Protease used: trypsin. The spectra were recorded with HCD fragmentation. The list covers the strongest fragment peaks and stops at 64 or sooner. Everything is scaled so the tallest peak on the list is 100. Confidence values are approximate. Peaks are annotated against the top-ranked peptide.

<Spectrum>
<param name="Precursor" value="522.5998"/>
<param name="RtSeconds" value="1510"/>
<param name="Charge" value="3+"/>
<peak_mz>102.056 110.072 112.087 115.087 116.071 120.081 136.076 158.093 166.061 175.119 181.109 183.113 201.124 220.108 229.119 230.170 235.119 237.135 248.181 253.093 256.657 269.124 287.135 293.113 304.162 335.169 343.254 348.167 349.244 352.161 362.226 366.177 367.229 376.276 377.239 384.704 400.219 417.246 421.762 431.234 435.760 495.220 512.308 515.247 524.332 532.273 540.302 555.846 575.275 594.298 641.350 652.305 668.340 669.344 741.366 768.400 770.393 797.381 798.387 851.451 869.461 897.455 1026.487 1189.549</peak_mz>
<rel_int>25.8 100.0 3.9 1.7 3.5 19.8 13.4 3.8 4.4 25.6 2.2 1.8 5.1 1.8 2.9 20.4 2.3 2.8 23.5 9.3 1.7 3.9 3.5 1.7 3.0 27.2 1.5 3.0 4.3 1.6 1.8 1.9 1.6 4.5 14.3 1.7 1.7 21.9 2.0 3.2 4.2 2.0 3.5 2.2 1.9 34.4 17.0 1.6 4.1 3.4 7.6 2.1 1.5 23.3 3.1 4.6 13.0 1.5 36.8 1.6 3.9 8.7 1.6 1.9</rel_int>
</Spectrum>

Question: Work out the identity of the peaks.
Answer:
- 102.056: imm. E
- 110.072: imm. H
- 112.087: imm. R-NH3
- 120.081: imm. F
- 136.076: imm. Y
- 158.093: y1-NH3
- 175.119: y1
- 201.124: EV-CO internal
- 229.119: EV internal
- 230.170: cleaved tag
- 237.135: VH internal
- 253.093: HD internal
- 287.135: y2-NH3
- 293.113: YE internal
- 304.162: y2
- 335.169: y5++
- 348.167: EVH-H2O internal
- 349.244: a1
- 352.161: VHD internal
- 366.177: EVH internal
- 377.239: b1
- 384.704: y6++
- 400.219: y3-NH3
- 417.246: y3
- 495.220: EEVH internal
- 512.308: a2
- 515.247: y4-NH3
- 532.273: y4
- 540.302: b2
- 575.275: b7++
- 641.350: a3
- 652.305: y5-NH3
- 669.344: b3
- 768.400: y6
- 770.393: a4
- 798.387: b4
- 869.461: a5
- 897.455: b5
- 1026.487: y8
- 1189.549: y9

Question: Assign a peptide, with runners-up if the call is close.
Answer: (+229.16)-FYEEVHDLER
Assignment confidence: 99%

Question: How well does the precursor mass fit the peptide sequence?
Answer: Since the calculated m/z is 522.5981, the error works out to +3.3 ppm.

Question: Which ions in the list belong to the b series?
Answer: b1, b2, b3, b4, b5 and b7.

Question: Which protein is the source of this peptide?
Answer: Nucleosome assembly protein 1-like 4 (NAP1L4, Q99733), residues 84 to 93 (not unique: other genes encoding it, 1).